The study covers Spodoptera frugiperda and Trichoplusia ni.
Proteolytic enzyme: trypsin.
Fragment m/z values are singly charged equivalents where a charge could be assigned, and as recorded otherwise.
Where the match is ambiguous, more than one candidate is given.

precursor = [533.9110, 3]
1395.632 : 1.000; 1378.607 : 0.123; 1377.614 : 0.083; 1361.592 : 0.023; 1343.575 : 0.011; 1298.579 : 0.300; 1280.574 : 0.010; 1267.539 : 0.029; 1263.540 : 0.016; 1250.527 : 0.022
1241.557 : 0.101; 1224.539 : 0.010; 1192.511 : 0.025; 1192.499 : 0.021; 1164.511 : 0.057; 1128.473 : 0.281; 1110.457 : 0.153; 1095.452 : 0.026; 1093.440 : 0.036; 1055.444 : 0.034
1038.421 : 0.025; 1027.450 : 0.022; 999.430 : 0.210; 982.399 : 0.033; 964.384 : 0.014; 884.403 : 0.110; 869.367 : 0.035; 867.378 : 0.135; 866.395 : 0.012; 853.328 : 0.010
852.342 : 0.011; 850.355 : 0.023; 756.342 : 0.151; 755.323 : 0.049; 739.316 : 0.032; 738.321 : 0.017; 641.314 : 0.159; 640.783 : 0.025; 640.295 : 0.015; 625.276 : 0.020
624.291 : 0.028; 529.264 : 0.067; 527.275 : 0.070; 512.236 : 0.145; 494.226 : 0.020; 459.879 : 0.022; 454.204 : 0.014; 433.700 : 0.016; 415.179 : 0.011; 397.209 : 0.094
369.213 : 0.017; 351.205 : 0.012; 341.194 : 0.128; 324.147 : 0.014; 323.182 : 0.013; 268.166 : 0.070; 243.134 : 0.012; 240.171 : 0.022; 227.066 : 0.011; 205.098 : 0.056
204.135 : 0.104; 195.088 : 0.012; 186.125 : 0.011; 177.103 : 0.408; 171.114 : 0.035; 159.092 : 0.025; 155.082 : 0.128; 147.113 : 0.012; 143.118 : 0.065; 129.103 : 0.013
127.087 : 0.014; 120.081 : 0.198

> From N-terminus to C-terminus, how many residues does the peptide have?
Length: 14 residues.

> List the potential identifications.
GFPGIEDQDNWHGK
Confidence in the match: near certain
Next best: none close

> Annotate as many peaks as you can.
imm(F)	120.081
int PG-CO	127.087
y(1)-H2O	129.103
int GI-CO	143.118
y(1)	147.113
int PG	155.082
imm(W)	159.092
int GI	171.114
a(2)	177.103
y(2)-H2O	186.125
int HG	195.088
y(2)	204.135
b(2)	205.098
int IE	243.134
int PGI	268.166
y(3)-H2O	323.182
int WH	324.147
y(3)	341.194
int PGIE	397.209
y(7)-H2O²⁺	433.700
int PGIED	512.236
y(4)	527.275
y(5)-NH3	624.291
int PGIEDQ	640.295
y(11)-H2O²⁺	640.783
y(5)	641.314
y(6)-NH3	739.316
y(6)	756.342
y(7)-H2O	866.395
y(7)-NH3	867.378
y(7)	884.403
y(8)-NH3	982.399
y(8)	999.430
b(10)-H2O	1055.444
y(9)-H2O	1110.457
y(9)	1128.473
y(10)-NH3	1224.539
y(10)	1241.557
y(11)-H2O	1280.574
y(11)	1298.579
y(12)-H2O	1377.614
y(12)-H2O iso1	1378.607
y(12)	1395.632

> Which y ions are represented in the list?
y1, y2, y3, y4, y5, y6, y7, y8, y9, y10, y11 and y12.

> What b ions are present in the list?
b2.